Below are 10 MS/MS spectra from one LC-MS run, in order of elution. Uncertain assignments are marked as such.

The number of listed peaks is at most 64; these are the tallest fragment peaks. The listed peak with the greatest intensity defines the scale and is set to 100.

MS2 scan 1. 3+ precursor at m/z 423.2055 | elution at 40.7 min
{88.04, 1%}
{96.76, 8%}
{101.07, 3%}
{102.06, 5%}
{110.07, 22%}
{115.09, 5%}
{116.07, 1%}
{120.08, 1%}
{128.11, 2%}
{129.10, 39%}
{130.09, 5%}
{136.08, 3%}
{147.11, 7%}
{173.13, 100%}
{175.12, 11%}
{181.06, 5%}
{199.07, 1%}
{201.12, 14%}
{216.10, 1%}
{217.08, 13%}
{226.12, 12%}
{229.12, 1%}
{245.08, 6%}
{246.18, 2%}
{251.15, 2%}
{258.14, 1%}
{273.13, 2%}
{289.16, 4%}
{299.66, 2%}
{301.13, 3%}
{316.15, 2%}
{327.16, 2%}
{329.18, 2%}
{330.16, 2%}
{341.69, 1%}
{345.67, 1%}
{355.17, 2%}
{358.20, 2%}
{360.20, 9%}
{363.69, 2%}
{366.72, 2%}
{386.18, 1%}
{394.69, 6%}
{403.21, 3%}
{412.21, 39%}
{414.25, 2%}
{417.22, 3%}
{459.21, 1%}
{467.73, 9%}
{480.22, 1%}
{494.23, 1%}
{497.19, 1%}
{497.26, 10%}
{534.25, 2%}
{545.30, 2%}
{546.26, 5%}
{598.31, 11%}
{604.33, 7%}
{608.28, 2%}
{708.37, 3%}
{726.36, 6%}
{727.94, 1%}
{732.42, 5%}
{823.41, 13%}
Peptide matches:
  SLDEPQTHANR [99%]
Molecular formula: C51H82N18O20; Measured neutral mass: 1266.595 Da
Identified fragments: 173.13 = a2, 412.21 = y7(2+), 110.07 = imm(H), 201.12 = b2, 823.41 = y7, 217.08 = int(DE-CO), 226.12 = int(PQ), 598.31 = y5, 175.12 = y1, 497.26 = y4, 467.73 = y8-H2O(2+), 360.20 = y3, 245.08 = int(DE), 726.36 = y6, 102.06 = imm(E), 289.16 = y2, 403.21 = y7-H2O(2+), 101.07 = imm(Q), 534.25 = y9(2+), 355.17 = y6-NH3(2+), 327.16 = int(PQT), 363.69 = y6(2+), 299.66 = y5(2+), 316.15 = b3, 88.04 = imm(D), 229.12 = int(LD)

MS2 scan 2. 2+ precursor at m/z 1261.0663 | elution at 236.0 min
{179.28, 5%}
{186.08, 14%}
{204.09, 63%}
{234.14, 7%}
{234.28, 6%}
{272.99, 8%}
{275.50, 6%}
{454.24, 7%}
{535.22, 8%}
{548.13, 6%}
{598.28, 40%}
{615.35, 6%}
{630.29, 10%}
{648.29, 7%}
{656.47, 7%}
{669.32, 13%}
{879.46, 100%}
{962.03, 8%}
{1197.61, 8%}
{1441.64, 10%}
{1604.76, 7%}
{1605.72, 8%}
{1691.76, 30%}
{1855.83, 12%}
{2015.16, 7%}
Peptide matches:
  TGSYGSIYSYSTDC[Carbamidomethyl]VPLASGGYSK isolated at M+1 [90%]
Molecular formula: C110H162N26O40S; Measured neutral mass: 2520.118 Da (M+1 peak)
Identified fragments: 879.46 = y9, 598.28 = y6, 1691.76 = y16, 669.32 = y7, 1441.64 = y14, 535.22 = b6-H2O, 648.29 = b7-H2O, 454.24 = y4, 234.14 = y2

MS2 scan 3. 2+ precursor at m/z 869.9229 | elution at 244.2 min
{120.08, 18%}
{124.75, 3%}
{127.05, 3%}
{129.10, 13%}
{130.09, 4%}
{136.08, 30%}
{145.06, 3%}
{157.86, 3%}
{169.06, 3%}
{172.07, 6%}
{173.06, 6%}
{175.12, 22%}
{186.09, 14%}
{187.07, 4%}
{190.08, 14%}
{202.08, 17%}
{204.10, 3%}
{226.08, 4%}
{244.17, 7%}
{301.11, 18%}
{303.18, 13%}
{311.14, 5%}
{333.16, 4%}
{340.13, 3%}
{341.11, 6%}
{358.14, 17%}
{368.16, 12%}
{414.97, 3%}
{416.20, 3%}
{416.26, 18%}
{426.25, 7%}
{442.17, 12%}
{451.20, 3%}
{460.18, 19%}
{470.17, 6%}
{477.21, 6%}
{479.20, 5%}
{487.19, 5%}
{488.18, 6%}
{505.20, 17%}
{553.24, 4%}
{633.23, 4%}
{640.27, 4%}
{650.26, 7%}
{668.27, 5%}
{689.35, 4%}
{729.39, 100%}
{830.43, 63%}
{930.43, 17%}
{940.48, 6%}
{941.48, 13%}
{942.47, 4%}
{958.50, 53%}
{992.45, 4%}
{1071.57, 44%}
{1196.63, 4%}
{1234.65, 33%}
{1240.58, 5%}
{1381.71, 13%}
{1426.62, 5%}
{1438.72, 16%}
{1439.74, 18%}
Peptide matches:
  N[Deamidated]GQGFYLQTPSELQR [95%]
Molecular formula: C76H115N21O26; Measured neutral mass: 1737.831 Da
Identified fragments: 729.39 = y6, 830.43 = y7, 958.50 = y8, 1071.57 = y9, 1234.65 = y10, 136.08 = imm(Y), 175.12 = y1, 1439.74 = y12+i, 301.11 = b3, 120.08 = imm(F), 416.26 = y3, 358.14 = b4, 505.20 = b5, 1438.72 = y12, 186.09 = int(GQ), 941.48 = y8-NH3, 303.18 = y2, 1381.71 = y11, 368.16 = int(GFY), 650.26 = b6-H2O, 940.48 = y8-H2O, 477.21 = a5, 173.06 = b2, 341.11 = b4-NH3, 488.18 = b5-NH3, 487.19 = b5-H2O, 668.27 = b6, 311.14 = int(FY), 333.16 = int(QGF), 640.27 = a6, 992.45 = b9-H2O, 340.13 = b4-H2O, 145.06 = a2

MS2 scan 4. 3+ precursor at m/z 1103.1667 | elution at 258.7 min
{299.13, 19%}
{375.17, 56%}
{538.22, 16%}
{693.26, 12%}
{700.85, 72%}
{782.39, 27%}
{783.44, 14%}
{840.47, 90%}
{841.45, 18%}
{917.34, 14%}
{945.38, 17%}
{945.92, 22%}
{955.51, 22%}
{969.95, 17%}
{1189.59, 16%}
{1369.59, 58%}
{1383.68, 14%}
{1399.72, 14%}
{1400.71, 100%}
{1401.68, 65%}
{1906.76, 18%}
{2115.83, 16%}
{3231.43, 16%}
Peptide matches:
  DGPQTFNDNHSGVPNYYPNSFN[Deamidated]GPIANVNR isolated at M+1 [60%]
  another sequence or form [40%]
Measured neutral mass: 3306.478 Da (M+1 peak)
Identified fragments: 1400.71 = y13, 840.47 = y8, 700.85 = y13(2+), 1369.59 = b13, 375.17 = int(PNY), 782.39 = y14(2+), 955.51 = y9, 299.13 = int(PNS), 1906.76 = b17, 945.38 = b17-NH3(2+), 1189.59 = y11, 1383.68 = y13-NH3, 783.44 = y7

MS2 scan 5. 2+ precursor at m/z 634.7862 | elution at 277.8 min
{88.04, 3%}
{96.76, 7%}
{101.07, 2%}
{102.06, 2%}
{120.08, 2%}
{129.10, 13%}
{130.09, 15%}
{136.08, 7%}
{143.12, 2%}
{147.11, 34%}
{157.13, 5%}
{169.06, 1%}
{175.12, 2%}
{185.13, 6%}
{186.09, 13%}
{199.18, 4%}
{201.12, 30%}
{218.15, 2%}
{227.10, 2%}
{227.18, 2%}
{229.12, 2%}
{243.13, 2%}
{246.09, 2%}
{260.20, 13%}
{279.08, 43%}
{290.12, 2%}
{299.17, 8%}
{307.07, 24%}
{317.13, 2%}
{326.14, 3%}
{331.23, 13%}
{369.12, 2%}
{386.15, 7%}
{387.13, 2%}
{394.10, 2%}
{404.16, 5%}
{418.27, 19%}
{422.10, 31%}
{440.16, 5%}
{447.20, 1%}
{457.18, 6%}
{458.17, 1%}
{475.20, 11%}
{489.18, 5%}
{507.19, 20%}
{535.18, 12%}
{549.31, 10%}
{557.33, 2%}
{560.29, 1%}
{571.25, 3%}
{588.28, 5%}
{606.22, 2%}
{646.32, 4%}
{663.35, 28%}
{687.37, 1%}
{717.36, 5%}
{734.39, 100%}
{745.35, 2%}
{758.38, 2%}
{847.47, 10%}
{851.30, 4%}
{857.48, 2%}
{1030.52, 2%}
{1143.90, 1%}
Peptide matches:
  C[Pyro-carbamidomethyl]YDIANMSAIK [75%]
  another sequence or form [25%]
Measured neutral mass: 1267.558 Da
Identified fragments: 734.39 = y7, 279.08 = a2, 147.11 = y1, 422.10 = b3, 201.12 = int(DI-CO), 663.35 = y6, 307.07 = b2, 507.19 = a4, 418.27 = y4, 130.09 = y1-NH3, 129.10 = y1-H2O, 260.20 = y2, 186.09 = int(AN), 331.23 = y3, 535.18 = b4, 549.31 = y5, 847.47 = y8, 299.17 = int(IAN), 136.08 = imm(Y), 185.13 = int(IA), 157.13 = int(IA-CO), 717.36 = y7-NH3, 404.16 = int(ANMS), 851.30 = b7, 646.32 = y6-NH3, 88.04 = imm(D), 606.22 = b5, 394.10 = a3, 246.09 = int(NM), 229.12 = int(DI), 290.12 = int(MSA), 317.13 = int(ANM)

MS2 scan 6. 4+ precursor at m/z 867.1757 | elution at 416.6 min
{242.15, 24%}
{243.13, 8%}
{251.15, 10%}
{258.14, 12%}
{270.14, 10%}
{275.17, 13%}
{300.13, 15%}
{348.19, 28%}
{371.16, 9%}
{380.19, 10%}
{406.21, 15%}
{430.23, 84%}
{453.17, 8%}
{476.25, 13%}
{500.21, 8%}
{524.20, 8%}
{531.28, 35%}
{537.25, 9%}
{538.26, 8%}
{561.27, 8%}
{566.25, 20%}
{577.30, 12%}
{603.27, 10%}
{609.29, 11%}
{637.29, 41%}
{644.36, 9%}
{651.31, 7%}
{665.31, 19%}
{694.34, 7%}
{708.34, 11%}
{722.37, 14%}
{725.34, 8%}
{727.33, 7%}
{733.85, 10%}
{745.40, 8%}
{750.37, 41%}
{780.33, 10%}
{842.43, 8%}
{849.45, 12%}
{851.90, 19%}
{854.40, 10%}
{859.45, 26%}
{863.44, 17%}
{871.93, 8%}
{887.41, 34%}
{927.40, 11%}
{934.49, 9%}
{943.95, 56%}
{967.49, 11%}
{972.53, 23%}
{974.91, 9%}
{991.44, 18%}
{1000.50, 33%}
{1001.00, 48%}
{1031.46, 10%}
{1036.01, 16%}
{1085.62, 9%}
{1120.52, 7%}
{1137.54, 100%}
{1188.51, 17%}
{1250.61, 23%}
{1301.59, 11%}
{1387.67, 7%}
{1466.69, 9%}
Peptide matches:
  SFLQTYNLEANNAILAGEEHLPLFDQMMQK [75%]
  another sequence or form [25%]
Measured neutral mass: 3464.674 Da
Identified fragments: 1137.54 = y9, 943.95 = y16(2+), 1001.00 = y17(2+)+i, 887.41 = y15(2+), 1000.50 = y17(2+), 348.19 = b3, 242.15 = int(LQ), 1250.61 = y10, 851.90 = y14(2+), 665.31 = y5, 1036.01 = y18(2+), 300.13 = int(ANN), 406.21 = y3, 476.25 = b4, 275.17 = y2, 577.30 = b5, 258.14 = y2-NH3, 927.40 = y7, 967.49 = b8, 251.15 = int(HL), 854.40 = b7, 780.33 = y6, 380.19 = int(EHL), 537.25 = y4, 1466.69 = b13, 243.13 = int(LE), 453.17 = int(GEEH), 1120.52 = y9-NH3, 1387.67 = y11, 694.34 = y11(2+)

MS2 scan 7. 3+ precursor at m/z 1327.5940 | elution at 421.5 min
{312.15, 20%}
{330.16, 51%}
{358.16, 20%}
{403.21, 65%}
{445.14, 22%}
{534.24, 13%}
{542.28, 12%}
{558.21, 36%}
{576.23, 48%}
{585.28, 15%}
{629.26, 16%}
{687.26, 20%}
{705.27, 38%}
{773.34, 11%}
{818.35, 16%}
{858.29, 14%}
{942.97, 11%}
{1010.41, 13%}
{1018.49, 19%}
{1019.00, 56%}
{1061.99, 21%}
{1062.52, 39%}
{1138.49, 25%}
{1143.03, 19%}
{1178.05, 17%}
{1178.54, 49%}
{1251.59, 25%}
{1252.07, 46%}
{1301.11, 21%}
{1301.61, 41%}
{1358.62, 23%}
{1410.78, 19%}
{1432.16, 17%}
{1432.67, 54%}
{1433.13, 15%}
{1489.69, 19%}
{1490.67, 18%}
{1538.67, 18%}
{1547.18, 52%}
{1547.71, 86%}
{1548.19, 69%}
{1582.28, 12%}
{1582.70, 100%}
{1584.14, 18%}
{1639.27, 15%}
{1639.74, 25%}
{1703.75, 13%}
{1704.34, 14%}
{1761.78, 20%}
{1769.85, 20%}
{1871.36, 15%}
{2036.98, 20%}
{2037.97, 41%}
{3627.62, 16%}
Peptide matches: no peptide assigned
Measured neutral mass: 3979.760 Da

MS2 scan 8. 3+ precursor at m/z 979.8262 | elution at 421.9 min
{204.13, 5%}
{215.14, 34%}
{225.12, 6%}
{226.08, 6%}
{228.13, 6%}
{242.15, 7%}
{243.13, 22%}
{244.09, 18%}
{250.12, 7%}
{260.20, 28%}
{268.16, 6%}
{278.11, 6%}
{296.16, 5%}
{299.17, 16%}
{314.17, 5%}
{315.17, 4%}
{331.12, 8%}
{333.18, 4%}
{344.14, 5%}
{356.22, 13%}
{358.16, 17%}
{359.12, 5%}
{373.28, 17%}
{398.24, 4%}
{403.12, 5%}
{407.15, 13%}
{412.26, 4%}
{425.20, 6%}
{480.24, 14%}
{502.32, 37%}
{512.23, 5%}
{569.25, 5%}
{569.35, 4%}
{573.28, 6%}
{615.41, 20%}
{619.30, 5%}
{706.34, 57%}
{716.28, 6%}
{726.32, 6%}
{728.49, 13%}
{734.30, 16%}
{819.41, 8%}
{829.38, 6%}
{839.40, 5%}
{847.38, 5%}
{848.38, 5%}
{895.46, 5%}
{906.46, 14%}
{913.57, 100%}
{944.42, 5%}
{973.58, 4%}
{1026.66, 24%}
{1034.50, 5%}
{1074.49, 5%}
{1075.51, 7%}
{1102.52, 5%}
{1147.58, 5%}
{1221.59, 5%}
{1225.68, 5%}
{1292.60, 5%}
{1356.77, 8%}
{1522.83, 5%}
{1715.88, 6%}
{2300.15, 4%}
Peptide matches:
  ELAESGM[Oxidation]INLFDNESDQIGQLLELIK isolated at M+2 [85%]
  ELAESGM[Oxidation]INLFDN[Deamidated]ESDQIGQLLELIK isolated at M+1 [10%]
Deamidation and a 13C precursor both add about 1 Da.
Molecular formula: C127H207N31O46S; Measured neutral mass: 2936.457 Da (M+2 peak)
Identified fragments under the best match: 913.57 = y8, 502.32 = y4, 215.14 = a2, 260.20 = y2, 1026.66 = y9, 243.13 = b2, 615.41 = y5, 244.09 = int(NE), 373.28 = y3, 299.17 = int(QIG), 734.30 = b7, 728.49 = y6, 356.22 = int(LLE), 1356.77 = y12, 331.12 = int(NES), 242.15 = int(QI), 225.12 = b2-H2O, 226.08 = int(NE-H2O), 425.20 = b4-H2O, 716.28 = b7-H2O, 829.38 = b8-H2O, 228.13 = int(IN), 1221.59 = b11, 314.17 = b3, 296.16 = b3-H2O, 359.12 = int(DNE), 569.25 = b6-H2O, 848.38 = b8+i, 847.38 = b8, 512.23 = b5-H2O, 569.35 = y10-NH3(2+)

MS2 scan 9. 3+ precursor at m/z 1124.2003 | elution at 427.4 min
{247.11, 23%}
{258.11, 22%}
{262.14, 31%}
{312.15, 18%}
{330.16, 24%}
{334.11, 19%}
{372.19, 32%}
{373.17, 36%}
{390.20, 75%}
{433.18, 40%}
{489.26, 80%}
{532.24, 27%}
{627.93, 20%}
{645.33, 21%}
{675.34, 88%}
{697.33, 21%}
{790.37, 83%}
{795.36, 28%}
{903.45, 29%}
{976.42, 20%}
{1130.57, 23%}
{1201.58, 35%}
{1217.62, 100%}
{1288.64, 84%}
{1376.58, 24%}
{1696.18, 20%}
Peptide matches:
  VM[Oxidation]GEVIENEALMQEYDTLASNLLDWVQDK isolated at M+1 [99%]
Molecular formula: C146H229N35O52S2; Measured neutral mass: 3369.579 Da (M+1 peak)
Identified fragments: 1217.62 = y10, 675.34 = y5, 1288.64 = y11, 790.37 = y6, 489.26 = y4, 390.20 = y3, 433.18 = b4, 373.17 = y3-NH3, 1201.58 = b11, 372.19 = y3-H2O, 262.14 = y2, 903.45 = y7, 532.24 = b5, 1130.57 = y9, 247.11 = b2, 258.11 = int(QE), 645.33 = b6, 334.11 = int(M[Oxidation]GE)

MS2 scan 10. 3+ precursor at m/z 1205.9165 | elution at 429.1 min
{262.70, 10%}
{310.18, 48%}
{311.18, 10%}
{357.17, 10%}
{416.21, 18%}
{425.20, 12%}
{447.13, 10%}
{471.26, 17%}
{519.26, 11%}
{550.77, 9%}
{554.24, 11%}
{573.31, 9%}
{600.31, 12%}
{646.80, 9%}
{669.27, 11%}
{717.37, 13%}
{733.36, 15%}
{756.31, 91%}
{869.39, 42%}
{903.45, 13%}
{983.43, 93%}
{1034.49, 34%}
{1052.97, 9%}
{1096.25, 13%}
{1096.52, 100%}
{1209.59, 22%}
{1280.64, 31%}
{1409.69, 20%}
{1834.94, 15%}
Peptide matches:
  VVGSQFVDAMVNNVLQDFNQEALLNISDEDYK isolated at M+1 [85%]
  another sequence or form [15%]
Molecular formula: C158H244N40O55S; Measured neutral mass: 3614.728 Da (M+1 peak)
Identified fragments: 1096.52 = y9, 983.43 = y8, 756.31 = y6, 310.18 = y2, 869.39 = y7, 1034.49 = b10, 1280.64 = y11, 1209.59 = y10, 1409.69 = y12, 471.26 = b5, 903.45 = b9, 600.31 = b6-H2O, 425.20 = y3, 669.27 = y5, 554.24 = y4, 447.13 = int(SDED)

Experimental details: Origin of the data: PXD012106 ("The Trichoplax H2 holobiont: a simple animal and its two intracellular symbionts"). The specimen is from Trichoplax sp. H2. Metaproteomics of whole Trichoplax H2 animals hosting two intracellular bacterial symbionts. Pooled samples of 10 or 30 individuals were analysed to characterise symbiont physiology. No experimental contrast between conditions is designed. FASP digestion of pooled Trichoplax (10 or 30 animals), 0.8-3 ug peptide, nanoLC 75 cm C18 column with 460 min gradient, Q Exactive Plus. Recorded for this sample: material: whole animals. The digesting enzyme was trypsin. These are HCD spectra.